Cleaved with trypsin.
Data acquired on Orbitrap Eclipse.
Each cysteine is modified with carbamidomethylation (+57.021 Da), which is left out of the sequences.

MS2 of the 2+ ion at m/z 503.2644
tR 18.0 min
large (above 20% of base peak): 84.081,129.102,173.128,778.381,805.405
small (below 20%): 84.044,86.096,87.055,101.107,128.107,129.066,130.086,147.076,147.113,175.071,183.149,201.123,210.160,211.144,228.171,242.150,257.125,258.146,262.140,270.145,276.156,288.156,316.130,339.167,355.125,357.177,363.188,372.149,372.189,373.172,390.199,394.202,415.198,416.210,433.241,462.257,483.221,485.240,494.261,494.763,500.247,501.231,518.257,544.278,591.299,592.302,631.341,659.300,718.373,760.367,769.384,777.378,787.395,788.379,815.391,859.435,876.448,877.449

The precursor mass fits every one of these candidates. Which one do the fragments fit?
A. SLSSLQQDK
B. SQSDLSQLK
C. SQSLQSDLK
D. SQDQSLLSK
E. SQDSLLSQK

SLSSLQQDK, candidate A. b and y ion matches: 9 for A, 1 for B, 4 for C, 2 for D and 1 for E.

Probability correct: 0.99
Fragment annotation: 173.128 [a2], 805.405 [y7], 129.102 [y1-18], 84.081 [imm(K-17)], 201.123 [b2], 718.373 [y6], 631.341 [y5], 518.257 [y4], 501.231 [y4-17], 86.096 [imm(L/I)], 390.199 [y3], 147.113 [y1], 270.145 [b3-18], 500.247 [y4-18], 373.172 [y3-17], 130.086 [y1-17], 372.189 [y3-18], 787.395 [y7-18], 288.156 [b3], 262.140 [y2], 788.379 [y7-17], 494.261 [p-18(2+)], 242.150 [internal LQ], 394.202 [y7-18(2+)], 357.177 [b4-18], 84.044 [imm(Q-17)], 257.125 [internal QQ], 147.076 [internal SS-28], 101.107 [imm(K)], 175.071 [internal SS], 372.149 [internal QQD]